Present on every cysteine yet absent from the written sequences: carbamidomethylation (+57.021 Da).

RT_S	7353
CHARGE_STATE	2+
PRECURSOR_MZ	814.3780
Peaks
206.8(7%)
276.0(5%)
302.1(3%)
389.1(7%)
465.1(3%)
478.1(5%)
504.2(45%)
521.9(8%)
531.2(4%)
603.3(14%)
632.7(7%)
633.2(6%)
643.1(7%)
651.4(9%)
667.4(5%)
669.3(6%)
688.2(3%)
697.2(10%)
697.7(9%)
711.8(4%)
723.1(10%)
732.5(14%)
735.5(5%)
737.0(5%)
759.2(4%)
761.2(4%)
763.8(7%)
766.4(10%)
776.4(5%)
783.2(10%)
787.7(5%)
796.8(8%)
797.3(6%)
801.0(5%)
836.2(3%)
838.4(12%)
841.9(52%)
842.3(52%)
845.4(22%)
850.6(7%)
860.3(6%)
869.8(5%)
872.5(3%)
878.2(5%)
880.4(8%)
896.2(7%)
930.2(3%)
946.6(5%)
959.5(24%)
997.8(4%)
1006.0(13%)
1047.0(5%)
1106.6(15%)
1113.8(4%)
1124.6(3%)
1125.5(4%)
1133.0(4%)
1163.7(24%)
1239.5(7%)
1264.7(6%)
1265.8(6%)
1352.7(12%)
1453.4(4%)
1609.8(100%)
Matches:
1. YAETGFNLEVDLTR (confidence 0.99)
Chemical formula: C72H110N18O25
Share of listed intensity explained: 38%
Backbone bonds with an ion: 11 of 13
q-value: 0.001
Source protein: BamB1: aldehyde:ferredoxin oxidoreductase (bamB1, K0N372)
Location: 3-16
Measured neutral mass: 1626.741 Da
Residues the ladder does not order: Y1-A2, T13-R14
Annotation: 276.0 is y2 | 389.1 is y3 | 504.2 is y4 | 603.3 is y5 | 732.5 is y6 | 845.4 is y7 | 959.5 is y8 | 1106.6 is y9 | 1163.7 is y10 | 1264.7 is y11 | 697.2 is y12^2 | 465.1 is b4 | 521.9 is b5 | 669.3 is b6 | 783.2 is b7 | 896.2 is b8 | 1124.6 is b10 | 1239.5 is b11 | 1352.7 is b12 | 651.4 is b6-18 | 766.4 is b7-17 | 878.2 is b8-18

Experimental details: The sample was taken from Desulfobacula toluolica Tol2. Conditions of this sample: strain: Tol2; material: cells. Digestion enzyme: trypsin. The spectra were recorded on Bruker Daltonics amaZon series. Low-resolution MS/MS; allow 0.5 m/z on fragment masses.